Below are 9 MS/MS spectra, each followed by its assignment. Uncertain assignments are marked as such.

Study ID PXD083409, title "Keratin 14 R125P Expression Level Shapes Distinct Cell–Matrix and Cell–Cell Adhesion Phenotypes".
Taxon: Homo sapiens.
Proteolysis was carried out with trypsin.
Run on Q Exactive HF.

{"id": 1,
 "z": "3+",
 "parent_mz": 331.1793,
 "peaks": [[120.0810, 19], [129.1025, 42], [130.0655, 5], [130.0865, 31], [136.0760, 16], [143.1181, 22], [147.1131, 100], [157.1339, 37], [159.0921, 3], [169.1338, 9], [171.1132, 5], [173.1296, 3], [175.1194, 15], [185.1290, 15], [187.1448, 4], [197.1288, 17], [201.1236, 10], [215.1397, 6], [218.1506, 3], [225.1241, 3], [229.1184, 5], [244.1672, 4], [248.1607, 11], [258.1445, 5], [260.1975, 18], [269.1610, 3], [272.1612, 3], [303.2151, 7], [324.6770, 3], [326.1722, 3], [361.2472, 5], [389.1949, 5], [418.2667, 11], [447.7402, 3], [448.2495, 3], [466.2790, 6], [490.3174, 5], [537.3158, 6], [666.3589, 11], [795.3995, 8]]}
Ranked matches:
  PVEEAYKR 0.99
What each peak is:
| m/z | ion |
|---|---|
| 136.08 | Imm-Y |
| 169.13 | a2 |
| 175.12 | y1 |
| 197.13 | b2 |
| 269.16 | y4^2+ |
| 303.22 | y2 |
| 324.68 | y5-H2O^2+ |
| 326.17 | b3 |
| 389.19 | y6-H2O^2+ |
| 447.74 | y7^2+ |
| 466.28 | y3 |
| 537.32 | y4 |
| 666.36 | y5 |
| 795.40 | y6 |

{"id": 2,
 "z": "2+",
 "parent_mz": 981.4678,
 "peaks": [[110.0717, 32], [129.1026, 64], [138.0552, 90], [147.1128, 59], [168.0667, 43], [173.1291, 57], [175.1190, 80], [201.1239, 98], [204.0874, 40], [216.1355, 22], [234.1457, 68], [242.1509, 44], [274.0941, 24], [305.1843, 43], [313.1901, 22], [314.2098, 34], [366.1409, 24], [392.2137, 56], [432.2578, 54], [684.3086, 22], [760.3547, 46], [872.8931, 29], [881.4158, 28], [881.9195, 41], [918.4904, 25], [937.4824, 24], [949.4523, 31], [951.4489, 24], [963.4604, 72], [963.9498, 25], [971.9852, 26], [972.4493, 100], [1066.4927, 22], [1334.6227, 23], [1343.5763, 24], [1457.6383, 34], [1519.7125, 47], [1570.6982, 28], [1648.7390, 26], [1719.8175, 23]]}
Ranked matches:
  SLLEGQEDH[+57.0215]YNNLSASK 0.65
  SLLEGQE[+57.0215]DHYNNLSASK 0.05
  none of these 0.30
What each peak is (first sequence):
| m/z | ion |
|---|---|
| 110.07 | Imm-H |
| 129.10 | y1-H2O |
| 147.11 | y1 |
| 173.13 | a2 |
| 201.12 | b2 |
| 216.14 | y2-H2O |
| 234.15 | y2 |
| 305.18 | y3 |
| 314.21 | b3 |
| 392.21 | y4 |
| 760.35 | y13^2+ |
| 872.89 | y15-NH3^2+ |
| 881.42 | y15^2+ |
| 881.92 | y15^2+ iso1 |
| 972.45 | parent-H2O^2+ |
| 1066.49 | b9 |
| 1334.62 | y11 |
| 1343.58 | b11 |
| 1457.64 | b12 |
| 1519.71 | y13 |
| 1570.70 | b13 |
| 1648.74 | y14 |

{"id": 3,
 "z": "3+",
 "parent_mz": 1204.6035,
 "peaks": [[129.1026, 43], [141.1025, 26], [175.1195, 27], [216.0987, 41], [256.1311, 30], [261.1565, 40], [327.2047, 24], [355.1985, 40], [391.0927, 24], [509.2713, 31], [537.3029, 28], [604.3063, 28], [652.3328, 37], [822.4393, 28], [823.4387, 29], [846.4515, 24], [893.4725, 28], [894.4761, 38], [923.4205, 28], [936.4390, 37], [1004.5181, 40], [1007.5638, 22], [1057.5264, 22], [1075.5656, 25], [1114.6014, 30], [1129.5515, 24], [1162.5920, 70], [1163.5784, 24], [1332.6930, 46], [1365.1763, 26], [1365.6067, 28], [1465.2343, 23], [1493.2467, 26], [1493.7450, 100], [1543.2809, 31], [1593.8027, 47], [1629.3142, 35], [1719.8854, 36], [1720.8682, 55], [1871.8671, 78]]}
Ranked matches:
  APSVATVGSIC[+57.0215]DLN[+0.9840]LKIPEINSSDMSAHVTSPSGR 0.60
  APSVATVGSIC[+57.0215]DLNLKIPEINSSDMSAHVTSPSGR as its M+1 isotope 0.05
  none of these 0.35
What each peak is (first sequence):
| m/z | ion |
|---|---|
| 141.10 | a2 |
| 175.12 | y1 |
| 256.13 | b3 |
| 327.20 | a4 |
| 355.20 | b4 |
| 509.27 | b6-H2O |
| 604.31 | y6 |
| 822.44 | y8-H2O |
| 823.44 | y8-H2O iso1 |
| 893.47 | y9-H2O |
| 936.44 | y18^2+ |
| 1129.55 | y11 |
| 1162.59 | y22-NH3^2+ |
| 1365.18 | y25^2+ |
| 1465.23 | y27^2+ |
| 1493.75 | y28^2+ |
| 1543.28 | y29^2+ |
| 1593.80 | y30^2+ |
| 1629.31 | y31^2+ |
| 1871.87 | y18 |

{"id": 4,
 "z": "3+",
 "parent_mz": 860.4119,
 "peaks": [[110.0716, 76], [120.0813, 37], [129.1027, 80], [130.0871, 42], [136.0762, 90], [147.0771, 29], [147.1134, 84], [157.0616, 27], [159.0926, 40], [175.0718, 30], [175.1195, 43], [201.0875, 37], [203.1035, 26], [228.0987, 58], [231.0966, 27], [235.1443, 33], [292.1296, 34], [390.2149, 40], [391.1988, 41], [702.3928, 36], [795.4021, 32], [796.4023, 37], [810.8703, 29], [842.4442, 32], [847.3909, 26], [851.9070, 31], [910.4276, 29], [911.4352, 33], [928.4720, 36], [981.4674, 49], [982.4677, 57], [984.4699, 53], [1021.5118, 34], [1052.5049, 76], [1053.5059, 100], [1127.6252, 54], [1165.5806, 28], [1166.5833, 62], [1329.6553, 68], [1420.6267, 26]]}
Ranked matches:
  SSAEYSVHK[+57.0215]ITSTFHQDVDGWK 0.20
  SSAEYSVH[+57.0215]KITSTFHQDVDGWK 0.15
  none of these 0.65
What each peak is (first sequence):
| m/z | ion |
|---|---|
| 110.07 | Imm-H |
| 120.08 | Imm-F |
| 129.10 | y1-H2O |
| 130.09 | y1-NH3 |
| 136.08 | Imm-Y |
| 147.08 | a2 |
| 147.11 | y1 |
| 157.06 | b2-H2O |
| 159.09 | Imm-W |
| 175.07 | b2 |
| 201.09 | internal-AE |
| 228.10 | b3-H2O |
| 390.21 | y3 |
| 847.39 | y7 |
| 928.47 | y15^2+ |
| 984.47 | y8 |
| 1021.51 | y17^2+ |
| 1329.66 | b12-H2O |
| 1420.63 | y12 |

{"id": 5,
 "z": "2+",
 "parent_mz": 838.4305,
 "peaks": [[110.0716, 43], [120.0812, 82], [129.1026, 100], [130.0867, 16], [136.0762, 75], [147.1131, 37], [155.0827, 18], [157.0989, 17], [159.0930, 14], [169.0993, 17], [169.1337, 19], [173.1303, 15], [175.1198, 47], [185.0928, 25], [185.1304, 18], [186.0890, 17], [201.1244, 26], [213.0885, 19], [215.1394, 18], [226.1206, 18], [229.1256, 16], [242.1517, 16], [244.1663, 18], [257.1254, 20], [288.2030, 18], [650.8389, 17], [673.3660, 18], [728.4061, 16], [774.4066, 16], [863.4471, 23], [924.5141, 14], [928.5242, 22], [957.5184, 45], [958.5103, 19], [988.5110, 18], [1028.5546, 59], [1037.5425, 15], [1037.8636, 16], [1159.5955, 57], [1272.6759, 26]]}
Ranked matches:
  AGGAFLMAGQVAE[+57.0215]QLR 0.70
  none of these 0.30
What each peak is:
| m/z | ion |
|---|---|
| 120.08 | Imm-F |
| 175.12 | y1 |
| 186.09 | b3 |
| 257.13 | b4 |
| 288.20 | y2 |
| 673.37 | y5 |
| 774.41 | y14^2+ |
| 957.52 | y8 |
| 1028.55 | y9 |
| 1159.60 | y10 |
| 1272.68 | y11 |

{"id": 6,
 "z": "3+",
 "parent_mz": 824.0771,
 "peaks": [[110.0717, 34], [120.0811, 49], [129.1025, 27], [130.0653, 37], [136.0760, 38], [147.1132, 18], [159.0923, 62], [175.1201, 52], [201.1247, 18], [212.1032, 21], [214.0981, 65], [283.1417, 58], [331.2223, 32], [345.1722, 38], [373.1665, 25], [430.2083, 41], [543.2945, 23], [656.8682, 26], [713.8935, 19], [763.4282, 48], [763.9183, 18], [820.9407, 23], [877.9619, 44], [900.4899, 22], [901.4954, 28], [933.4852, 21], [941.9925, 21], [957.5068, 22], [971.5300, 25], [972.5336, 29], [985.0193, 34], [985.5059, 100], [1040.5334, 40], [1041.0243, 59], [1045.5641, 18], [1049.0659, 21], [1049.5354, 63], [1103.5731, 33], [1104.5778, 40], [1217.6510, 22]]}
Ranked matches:
  WWQSQNDVNPVSLQ[+0.9840]LDLDRR 0.80
  none of these 0.20
What each peak is:
| m/z | ion |
|---|---|
| 159.09 | Imm-W |
| 175.12 | y1 |
| 201.12 | internal-SL |
| 212.10 | internal-NP |
| 331.22 | y2 |
| 345.17 | a2 |
| 373.17 | b2 |
| 656.87 | y11^2+ |
| 713.89 | y12^2+ |
| 763.43 | y13^2+ |
| 820.94 | y14^2+ |
| 877.96 | y15^2+ |
| 933.49 | y16-NH3^2+ |
| 941.99 | y16^2+ |
| 985.51 | y17^2+ |
| 1040.53 | y18-H2O^2+ |
| 1041.02 | y18-NH3^2+ |
| 1049.54 | y18^2+ |

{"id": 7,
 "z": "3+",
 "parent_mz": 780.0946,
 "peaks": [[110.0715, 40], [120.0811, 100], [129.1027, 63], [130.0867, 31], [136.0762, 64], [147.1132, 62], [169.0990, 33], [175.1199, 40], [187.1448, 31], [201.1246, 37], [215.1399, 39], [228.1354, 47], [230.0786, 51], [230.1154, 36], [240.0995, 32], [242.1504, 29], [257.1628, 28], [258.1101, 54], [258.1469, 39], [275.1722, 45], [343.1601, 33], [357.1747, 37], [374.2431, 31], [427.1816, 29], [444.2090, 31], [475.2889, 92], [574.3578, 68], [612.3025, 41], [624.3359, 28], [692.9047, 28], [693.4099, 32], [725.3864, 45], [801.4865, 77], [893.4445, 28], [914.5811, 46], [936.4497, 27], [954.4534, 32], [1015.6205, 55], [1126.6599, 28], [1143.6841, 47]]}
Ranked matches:
  QEVSPALNN[+0.9840]LQQTLNIVTVQK 0.70
  QEVSPALN[+0.9840]NLQQTLNIVTVQK 0.25
What each peak is (first sequence):
| m/z | ion |
|---|---|
| 129.10 | y1-H2O |
| 130.09 | y1-NH3 |
| 147.11 | y1 |
| 169.10 | internal-PA |
| 187.14 | internal-TL-CO |
| 201.12 | internal-VT |
| 215.14 | internal-TL |
| 228.14 | internal-LN |
| 230.08 | internal-NN[+0.9840] |
| 230.12 | a2 |
| 240.10 | b2-H2O |
| 242.15 | internal-LQ |
| 257.16 | y2-H2O |
| 258.11 | b2 |
| 258.15 | y2-NH3 |
| 275.17 | y2 |
| 343.16 | internal-LNN[+0.9840] |
| 357.17 | b3 |
| 374.24 | y3 |
| 427.18 | b4-NH3 |
| 444.21 | b4 |
| 475.29 | y4 |
| 574.36 | y5 |
| 612.30 | b6 |
| 624.34 | internal-PALNN[+0.9840]L |
| 692.90 | y12^2+ |
| 693.41 | y12^2+ iso1 |
| 725.39 | b7 |
| 801.49 | y7 |
| 914.58 | y8 |
| 936.45 | b9-H2O |
| 954.45 | b9 |
| 1015.62 | y9 |
| 1126.66 | y10-NH3 |
| 1143.68 | y10 |

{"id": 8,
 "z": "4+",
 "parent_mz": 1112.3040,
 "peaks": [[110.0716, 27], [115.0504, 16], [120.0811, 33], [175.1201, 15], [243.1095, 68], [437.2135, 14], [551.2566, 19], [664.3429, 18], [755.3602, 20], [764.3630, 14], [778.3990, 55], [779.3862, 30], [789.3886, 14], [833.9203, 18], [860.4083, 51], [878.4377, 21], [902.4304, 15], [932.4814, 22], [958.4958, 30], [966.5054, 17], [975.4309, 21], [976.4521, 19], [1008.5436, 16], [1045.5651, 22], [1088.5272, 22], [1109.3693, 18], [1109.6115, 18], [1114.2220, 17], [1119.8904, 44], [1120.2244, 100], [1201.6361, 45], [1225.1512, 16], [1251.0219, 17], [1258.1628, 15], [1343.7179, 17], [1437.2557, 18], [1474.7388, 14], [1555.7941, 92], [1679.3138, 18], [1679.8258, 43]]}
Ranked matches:
  GGQLSFTDLGLPPTDHLQASFGFQTFQPSGILLDHQTW[+31.9898]TR 0.35
  none of these 0.65
What each peak is:
| m/z | ion |
|---|---|
| 110.07 | Imm-H |
| 115.05 | b2 |
| 120.08 | Imm-F |
| 175.12 | y1 |
| 243.11 | b3 |
| 755.36 | y19^3+ |
| 778.40 | y13^2+ |
| 833.92 | y14-NH3^2+ |
| 860.41 | y6 |
| 902.43 | b9-NH3 |
| 975.43 | y7 |
| 1088.53 | y8 |
| 1119.89 | y29^3+ |
| 1120.22 | y29^3+ iso1 |
| 1555.79 | y13 |
| 1679.31 | y29^2+ |
| 1679.83 | b32^2+ |

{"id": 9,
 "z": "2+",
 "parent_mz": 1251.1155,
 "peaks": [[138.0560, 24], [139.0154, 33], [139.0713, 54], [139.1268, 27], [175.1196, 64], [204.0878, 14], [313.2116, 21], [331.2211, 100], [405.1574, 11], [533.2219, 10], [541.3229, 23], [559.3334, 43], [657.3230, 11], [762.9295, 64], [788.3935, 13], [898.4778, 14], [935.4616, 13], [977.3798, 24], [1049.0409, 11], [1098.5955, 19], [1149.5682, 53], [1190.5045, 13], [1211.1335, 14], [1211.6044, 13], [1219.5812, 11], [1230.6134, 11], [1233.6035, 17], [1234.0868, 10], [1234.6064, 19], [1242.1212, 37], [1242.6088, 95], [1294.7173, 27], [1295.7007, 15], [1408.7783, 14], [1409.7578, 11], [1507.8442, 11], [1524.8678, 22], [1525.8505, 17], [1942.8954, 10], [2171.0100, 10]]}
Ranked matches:
  W[+31.9898]WQSQNDVNPVSLQLDLDRR 0.20
  WW[+31.9898]QSQNDVNPVSLQLDLDRR 0.20
  none of these 0.60
What each peak is (first sequence):
| m/z | ion |
|---|---|
| 175.12 | y1 |
| 313.21 | y2-H2O |
| 331.22 | y2 |
| 405.16 | b2 |
| 533.22 | b3 |
| 541.32 | y4-H2O |
| 559.33 | y4 |
| 762.93 | y13^2+ |
| 898.48 | y7-NH3 |
| 977.38 | b7 |
| 1049.04 | y18^2+ |
| 1098.60 | y9-NH3 |
| 1242.12 | parent-H2O^2+ |
| 1242.61 | parent-NH3^2+ |
| 1294.72 | y11-NH3 |
| 1524.87 | y13 |
| 1942.90 | b16 |
| 2171.01 | b18 |